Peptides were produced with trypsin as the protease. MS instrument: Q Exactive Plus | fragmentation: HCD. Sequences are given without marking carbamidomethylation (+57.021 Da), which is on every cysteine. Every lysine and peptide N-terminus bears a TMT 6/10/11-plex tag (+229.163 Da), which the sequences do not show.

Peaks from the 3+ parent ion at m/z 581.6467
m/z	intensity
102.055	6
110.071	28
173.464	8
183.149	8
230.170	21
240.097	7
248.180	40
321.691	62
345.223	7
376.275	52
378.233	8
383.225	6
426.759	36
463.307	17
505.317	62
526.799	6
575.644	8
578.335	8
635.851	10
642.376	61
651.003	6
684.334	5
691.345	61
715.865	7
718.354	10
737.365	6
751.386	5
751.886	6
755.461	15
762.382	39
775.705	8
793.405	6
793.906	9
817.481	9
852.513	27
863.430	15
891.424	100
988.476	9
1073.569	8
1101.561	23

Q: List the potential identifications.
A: ATSSDAEPLHEK
Certainty: secure

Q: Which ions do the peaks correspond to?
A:
| m/z | ion |
|---|---|
| 376.275 | y_1 |
| 505.317 | y_2 |
| 642.376 | y_3 |
| 321.691 | y_3^2+ |
| 755.461 | y_4 |
| 378.233 | y_4^2+ |
| 852.513 | y_5 |
| 426.759 | y_5^2+ |
| 526.799 | y_7^2+ |
| 691.345 | b_5 |
| 762.382 | b_6 |
| 891.424 | b_7 |
| 988.476 | b_8 |
| 1101.561 | b_9 |
| 684.334 | b_11^2+ |
| 863.430 | a_7 |
| 1073.569 | a_9 |
| 575.644 | p-H2O^3+ |
| 102.055 | imm. E |
| 110.071 | imm. H |
| 230.170 | tag ion |

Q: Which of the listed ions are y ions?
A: y1, y2, y3, y4, y5 and y7.